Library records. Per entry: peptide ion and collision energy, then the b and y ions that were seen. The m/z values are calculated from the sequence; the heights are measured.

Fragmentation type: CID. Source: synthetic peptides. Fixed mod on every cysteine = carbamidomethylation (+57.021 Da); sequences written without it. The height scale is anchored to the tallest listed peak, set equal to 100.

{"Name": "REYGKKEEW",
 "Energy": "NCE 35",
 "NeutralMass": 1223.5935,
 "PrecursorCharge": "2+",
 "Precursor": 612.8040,
 "masses": [205.097,286.151,334.140,381.716,388.701,446.238,449.214,463.182,470.232,506.236,510.759,534.753,591.277,634.331,719.372,762.426,776.394,891.468,939.457,1020.511,1068.500],
 "heights": [7,5,1,13,1,12,3,2,3,5,100,32,18,31,1,37,2,22,4,4,2],
 "ann": ["y1","b2","y2","b6^2","y6^2","b7^2","b3","y3","y7^2","b4","b8^2","y8^2","y4","b5","y5","b6","y6","b7","y7","b8","y8"]}

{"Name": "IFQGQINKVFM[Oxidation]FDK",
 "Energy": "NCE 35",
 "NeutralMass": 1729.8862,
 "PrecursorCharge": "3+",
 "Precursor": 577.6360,
 "masses": [205.108,261.160,262.140,352.160,389.218,401.694,409.208,446.240,465.264,465.741,514.798,522.763,556.244,588.332,643.334,661.850,671.845,687.382,703.312,735.874,801.425,802.380,809.408,929.520,930.475,1028.589,1044.518,1175.657],
 "heights": [1,11,2,1,4,1,1,1,2,2,2,2,4,1,2,1,38,1,8,100,2,2,25,1,1,1,1,1],
 "ann": ["y3^2","b2","y2","y5^2","b3","y6^2","y3","b4","b8^2","y7^2","b9^2","y8^2","y4","b10^2","y10^2","b11^2","y11^2","b6","y5","y12^2","b7","y6","y13^2","b8","y7","b9","y8","b10"]}

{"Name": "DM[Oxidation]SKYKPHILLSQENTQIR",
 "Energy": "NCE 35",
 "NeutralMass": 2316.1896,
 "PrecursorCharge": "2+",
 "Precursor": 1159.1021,
 "masses": [350.102,416.262,478.197,517.309,558.779,601.330,615.321,631.352,641.260,715.379,726.402,760.395,769.355,843.930,866.408,888.453,951.475,975.485,984.555,1003.467,1015.504,1088.569,1116.551,1201.654,1229.635,1314.738,1342.719,1429.751,1451.797,1548.849,1557.809,1676.944,1686.852,1800.895,1840.008,1901.943,1968.103],
 "heights": [1,2,4,4,1,1,1,15,13,1,1,5,13,1,2,9,1,31,3,5,2,28,11,42,4,12,5,1,6,100,1,10,2,1,3,1,1],
 "ann": ["b3","y3","b4","y4","b9^2","y10^2","b10^2","y5","b5","b12^2","y12^2","y6","b6","b14^2","b7","y7","b16^2","y8","y16^2","b8","b17^2","y9","b9","y10","b10","y11","b11","b12","y12","y13","b13","y14","b14","b15","y15","b16","y16"]}

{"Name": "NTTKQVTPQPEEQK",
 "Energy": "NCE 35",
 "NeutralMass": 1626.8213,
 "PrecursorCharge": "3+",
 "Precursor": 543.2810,
 "masses": [202.611,216.098,267.132,275.171,315.658,336.687,379.688,387.211,404.214,428.214,435.738,445.241,478.738,499.767,528.272,533.257,573.299,592.301,630.309,656.349,672.367,677.336,706.873,741.365,757.396,758.368,773.415,855.421,870.468,956.468,998.527,1183.595,1353.664],
 "heights": [1,4,1,1,4,1,1,16,1,100,1,1,4,12,1,1,1,1,24,4,5,1,20,2,2,1,34,29,1,1,1,1,1],
 "ann": ["y3^2","b2","y4^2","y2","y5^2","b6^2","y6^2","b7^2","y3","y7^2","b8^2","b4","y8^2","b9^2","y9^2","y4","b5","y10^2","y5","y11^2","b6","b12^2","y12^2","b13^2","y13^2","y6","b7","y7","b8","y8","b9","y10","b12"]}

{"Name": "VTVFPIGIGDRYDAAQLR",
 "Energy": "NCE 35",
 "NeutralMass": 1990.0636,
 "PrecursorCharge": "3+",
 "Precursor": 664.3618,
 "masses": [201.123,244.153,288.203,300.192,337.185,416.262,447.260,487.299,496.767,544.313,554.281,558.336,578.330,582.791,639.333,657.397,667.844,673.363,714.419,717.375,724.386,772.913,788.412,827.503,836.426,846.447,884.524,895.981,908.983,946.505,992.527,999.551,1107.554,1164.576,1277.660,1433.742,1504.779],
 "heights": [3,1,1,2,1,1,8,1,2,1,1,3,1,4,2,1,1,1,1,1,4,100,1,1,1,72,1,88,1,10,1,1,1,1,1,1,1],
 "ann": ["b2","y4^2","y2","b3","y6^2","y3","b4","y4","y8^2","b5","y9^2","y5","b11^2","y10^2","y11^2","b6","y12^2","y6","b7","b13^2","y13^2","y14^2","b15^2","b8","y7","y15^2","b9","y16^2","b17^2","y17^2","y8","b10","y9","y10","y11","b13","b14"]}

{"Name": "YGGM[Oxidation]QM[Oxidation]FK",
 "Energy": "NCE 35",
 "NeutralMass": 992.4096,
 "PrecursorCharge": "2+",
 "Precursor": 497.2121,
 "masses": [147.113,221.092,278.114,285.141,294.181,358.659,387.170,415.680,425.149,441.217,553.208,569.275,700.243,716.311,773.332,830.354,847.311],
 "heights": [5,32,14,6,26,5,38,34,19,21,8,38,12,17,92,100,25],
 "ann": ["y1","b2","b3","y4^2","y2","y5^2","y6^2","y7^2","b4","y3","b5","y4","b6","y5","y6","y7","b7"]}

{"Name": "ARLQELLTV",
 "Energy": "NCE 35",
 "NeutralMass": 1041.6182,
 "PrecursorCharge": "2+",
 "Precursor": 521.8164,
 "masses": [219.134,228.146,235.148,332.218,341.230,356.211,412.753,445.302,469.288,486.298,574.345,598.331,702.403,711.415,815.487,824.499,925.547],
 "heights": [2,38,3,3,32,67,74,29,25,40,2,44,20,11,100,41,71],
 "ann": ["y2","b2","b4^2","y3","b3","b6^2","b7^2","y4","b4","y8^2","y5","b5","y6","b6","y7","b7","b8"]}